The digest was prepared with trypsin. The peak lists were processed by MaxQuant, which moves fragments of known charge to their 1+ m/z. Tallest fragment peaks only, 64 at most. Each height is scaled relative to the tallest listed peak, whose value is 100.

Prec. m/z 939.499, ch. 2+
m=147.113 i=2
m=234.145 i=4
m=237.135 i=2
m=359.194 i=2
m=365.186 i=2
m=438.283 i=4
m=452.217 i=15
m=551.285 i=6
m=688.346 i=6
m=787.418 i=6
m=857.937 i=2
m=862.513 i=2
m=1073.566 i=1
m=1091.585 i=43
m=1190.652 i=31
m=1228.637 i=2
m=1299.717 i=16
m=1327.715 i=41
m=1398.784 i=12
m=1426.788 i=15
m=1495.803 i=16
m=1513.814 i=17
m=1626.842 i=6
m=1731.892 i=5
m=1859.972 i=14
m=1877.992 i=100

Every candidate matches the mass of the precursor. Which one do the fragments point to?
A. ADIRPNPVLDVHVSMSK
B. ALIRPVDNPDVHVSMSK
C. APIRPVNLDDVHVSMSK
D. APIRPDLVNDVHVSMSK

APIRPDLVNDVHVSMSK, candidate D. Per candidate, the matched b and y ions number 13 for A, 13 for B, 14 for C and 16 for D.

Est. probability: 99%
Interpreted peaks:
- y1, 147.113
- y2, 234.145
- int VH, 237.135
- y3, 365.186
- b4, 438.283
- y4, 452.217
- y5, 551.285
- y6, 688.346
- y7, 787.418
- b16-NH3++, 857.937
- b8, 862.513
- b10-H2O, 1073.566
- b10, 1091.585
- b11, 1190.652
- y11, 1228.637
- a12, 1299.717
- b12, 1327.715
- a13, 1398.784
- b13, 1426.788
- b14-H2O, 1495.803
- b14, 1513.814
- b15-H2O, 1626.842
- b16, 1731.892
- prec, 1877.992